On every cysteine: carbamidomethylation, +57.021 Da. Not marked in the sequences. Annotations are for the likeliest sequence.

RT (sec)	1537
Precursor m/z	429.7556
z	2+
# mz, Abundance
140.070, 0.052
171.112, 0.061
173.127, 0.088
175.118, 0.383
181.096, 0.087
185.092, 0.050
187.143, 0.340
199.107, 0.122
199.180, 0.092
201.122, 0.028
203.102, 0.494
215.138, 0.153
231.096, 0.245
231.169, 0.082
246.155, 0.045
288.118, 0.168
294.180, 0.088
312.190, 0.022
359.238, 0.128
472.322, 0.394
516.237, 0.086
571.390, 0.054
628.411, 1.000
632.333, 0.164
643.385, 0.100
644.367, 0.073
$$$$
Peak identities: 175.118 -> y1 +R; 246.155 -> y2 +A; 359.238 -> y3 +L; 472.322 -> y4 +I; 571.390 -> y5 +V; 628.411 -> y6 +G; 231.096 -> b2 +TE; 288.118 -> b3 +G; 203.102 -> a2
Assignment: TEGVILAR (99%)
PTMs: none
Chemical formula: C37H67N11O12
Calculated mass: 857.4971 Da
Bond coverage: 6 of 7
Residues whose order the peaks leave open: T1-E2

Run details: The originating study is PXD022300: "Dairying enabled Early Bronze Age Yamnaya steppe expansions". The sample was digested using trypsin. Tandem mass spectra were obtained on Q Exactive HF.